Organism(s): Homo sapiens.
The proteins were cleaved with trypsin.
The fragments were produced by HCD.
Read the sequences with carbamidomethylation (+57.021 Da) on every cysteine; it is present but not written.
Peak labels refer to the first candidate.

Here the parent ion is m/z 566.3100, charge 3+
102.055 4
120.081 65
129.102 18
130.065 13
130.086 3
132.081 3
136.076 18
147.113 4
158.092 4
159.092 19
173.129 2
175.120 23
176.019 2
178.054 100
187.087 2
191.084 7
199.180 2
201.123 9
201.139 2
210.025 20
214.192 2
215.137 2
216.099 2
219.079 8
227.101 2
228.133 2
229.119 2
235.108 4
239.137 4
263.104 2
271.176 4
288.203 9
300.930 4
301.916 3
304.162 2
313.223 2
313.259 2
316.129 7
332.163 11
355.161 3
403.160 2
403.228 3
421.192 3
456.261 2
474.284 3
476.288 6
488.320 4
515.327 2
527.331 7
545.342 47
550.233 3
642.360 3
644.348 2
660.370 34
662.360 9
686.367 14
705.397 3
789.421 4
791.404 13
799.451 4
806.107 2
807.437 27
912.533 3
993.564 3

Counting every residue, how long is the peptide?
Number of residues: 14.

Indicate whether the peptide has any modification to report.
No.

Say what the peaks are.
102.055: immonium E
120.081: immonium F
136.076: immonium Y
158.092: y1-NH3+
159.092: immonium W
173.129: internal TV-CO
175.120: y1+
201.123: internal TV
214.192: a2+
229.119: internal EV
235.108: internal AY
263.104: internal FD
271.176: y2-NH3+
288.203: y2+
313.223: b3+
316.129: internal WE
476.288: b4+
488.320: y4+
527.331: y5-H2O+
545.342: y5+
550.233: internal AYWE
642.360: y6-H2O+
644.348: b5-H2O+
660.370: y6+
662.360: b5+
789.421: y7-H2O+
791.404: b6+
807.437: y7+

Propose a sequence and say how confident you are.
1. KIAYWEVFDGTVIR [very likely]

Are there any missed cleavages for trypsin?
The count is 1, after K1.

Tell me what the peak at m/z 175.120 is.
Identity of m/z 175.120: y1+ - the last residue (R), charge 1+.